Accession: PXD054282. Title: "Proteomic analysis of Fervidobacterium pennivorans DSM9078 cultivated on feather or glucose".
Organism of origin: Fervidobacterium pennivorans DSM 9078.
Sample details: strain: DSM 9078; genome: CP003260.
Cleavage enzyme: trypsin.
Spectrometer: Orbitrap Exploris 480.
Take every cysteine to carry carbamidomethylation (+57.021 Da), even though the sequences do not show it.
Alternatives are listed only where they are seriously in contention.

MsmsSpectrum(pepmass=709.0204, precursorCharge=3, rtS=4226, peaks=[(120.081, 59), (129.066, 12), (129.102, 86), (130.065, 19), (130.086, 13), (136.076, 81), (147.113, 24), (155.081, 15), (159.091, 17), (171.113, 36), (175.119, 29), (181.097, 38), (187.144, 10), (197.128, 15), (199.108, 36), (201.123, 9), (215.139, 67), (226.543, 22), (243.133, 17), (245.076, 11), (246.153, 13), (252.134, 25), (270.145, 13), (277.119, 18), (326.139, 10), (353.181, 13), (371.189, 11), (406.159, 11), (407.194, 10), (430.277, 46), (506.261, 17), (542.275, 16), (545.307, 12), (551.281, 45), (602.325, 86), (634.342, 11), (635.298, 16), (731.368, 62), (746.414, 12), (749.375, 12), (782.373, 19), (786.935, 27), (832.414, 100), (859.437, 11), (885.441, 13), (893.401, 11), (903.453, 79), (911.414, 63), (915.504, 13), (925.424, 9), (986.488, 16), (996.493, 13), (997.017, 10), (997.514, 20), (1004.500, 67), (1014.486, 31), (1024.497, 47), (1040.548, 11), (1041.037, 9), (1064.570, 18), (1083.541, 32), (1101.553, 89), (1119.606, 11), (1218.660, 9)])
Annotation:
175.119	y1 +R
246.153	y2 +A
430.277	y4 +AL
545.307	y5 +D
602.325	y6 +G
731.368	y7 +E
832.414	y8 +T
903.453	y9 +A
1004.500	y10 +T
1101.553	y11 +P
551.281	y11²⁺
407.194	b3 +YDK
506.261	b4 +V
635.298	b5 +E
782.373	b6 +F
911.414	b7 +E
1024.497	b8 +I
885.441	y9-H2O
986.488	y10-H2O
1083.541	y11-H2O
542.275	y11-H2O²⁺
893.401	b7-H2O
171.113	int. PT-CO
181.097	int. PT-H2O
199.108	int. PT
215.139	int. EI-CO
243.133	int. EI
252.134	int. PTA-H2O
270.145	int. PTA
277.119	int. EF
371.189	int. PTAT
406.159	int. EFE
120.081	Imm-F
136.076	Imm-Y
Matches:
1. YDKVEFEIPTATEGDALAR | secure, 99%
Molecular formula: C94H145N23O33
Calculated monoisotopic mass: 2124.0375 Da
Precursor error: +0.9 ppm
Share of listed intensity explained: 72%
Bond coverage: 15 of 18
From protein: NADH:ubiquinone oxidoreductase 49 kD subunit 7 (Ferpe_2011, H9UEW5)
Protein positions: 235-253
Protein's organism: Fervidobacterium pennivorans
Measured neutral mass: 2124.039 Da
Specificity: one end was not made by the enzyme
Residues the ladder does not order: Y1-K3, A16-L17